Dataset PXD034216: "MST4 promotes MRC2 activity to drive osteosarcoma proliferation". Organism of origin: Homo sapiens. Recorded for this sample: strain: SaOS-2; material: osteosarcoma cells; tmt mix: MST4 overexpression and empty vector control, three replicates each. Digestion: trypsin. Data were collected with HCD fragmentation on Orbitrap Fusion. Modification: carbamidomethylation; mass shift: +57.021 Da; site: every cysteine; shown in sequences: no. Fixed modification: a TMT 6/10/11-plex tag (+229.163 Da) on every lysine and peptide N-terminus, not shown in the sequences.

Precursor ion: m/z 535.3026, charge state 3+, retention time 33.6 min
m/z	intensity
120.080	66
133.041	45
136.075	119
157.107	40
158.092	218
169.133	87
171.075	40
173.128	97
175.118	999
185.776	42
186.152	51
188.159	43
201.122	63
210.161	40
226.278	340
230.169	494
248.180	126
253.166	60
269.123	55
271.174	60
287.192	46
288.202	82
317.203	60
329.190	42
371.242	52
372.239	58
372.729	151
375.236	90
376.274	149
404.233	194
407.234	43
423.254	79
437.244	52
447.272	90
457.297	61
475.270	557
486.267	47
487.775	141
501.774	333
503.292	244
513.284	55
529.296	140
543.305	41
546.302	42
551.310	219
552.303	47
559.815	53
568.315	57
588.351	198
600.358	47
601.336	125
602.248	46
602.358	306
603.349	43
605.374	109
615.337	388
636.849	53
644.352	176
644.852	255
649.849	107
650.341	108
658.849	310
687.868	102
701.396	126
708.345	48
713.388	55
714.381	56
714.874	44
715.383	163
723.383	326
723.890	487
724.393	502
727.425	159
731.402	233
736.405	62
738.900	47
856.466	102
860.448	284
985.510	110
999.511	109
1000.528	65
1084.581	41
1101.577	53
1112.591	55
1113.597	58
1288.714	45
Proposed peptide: SSALREEVQSLR - almost certain
Modifications: only the fixed ones; Formula: C64[13C]4H119N20[15N]O23; Theoretical neutral mass: 1602.8892 Da; Precursor mass error: -2.0 ppm; Intensity explained: 63%; Cleavages seen: 11 of 11; Order not shown by the fragments: none
Peaks accounted for:
  157.107 y1-H2O
  158.092 y1-NH3
  173.128 int(SL-CO)
  175.118 y1
  201.122 int(SL)
  230.169 intact tag
  271.174 y2-NH3
  288.202 y2
  317.203 b1
  372.729 b5++
  375.236 y3
  404.233 b2
  447.272 a3
  475.270 b3
  486.267 y4-NH3
  501.774 b7++
  503.292 y4
  529.296 precursor-H2O+++
  551.310 b8++
  588.351 b4
  602.358 y5
  615.337 b9++
  644.352 y11++
  644.852 y11++ M+1
  649.849 b10-H2O++
  650.341 b10-NH3++
  658.849 b10++
  713.388 y6-H2O
  714.381 y6-NH3
  715.383 b11++
  727.425 b5-NH3
  731.402 y6
  856.466 b6-NH3
  860.448 y7
  985.510 b7-NH3
  999.511 y8-NH3
  1084.581 b8-NH3
  1112.591 y9-NH3
  1113.597 y9-NH3 M+1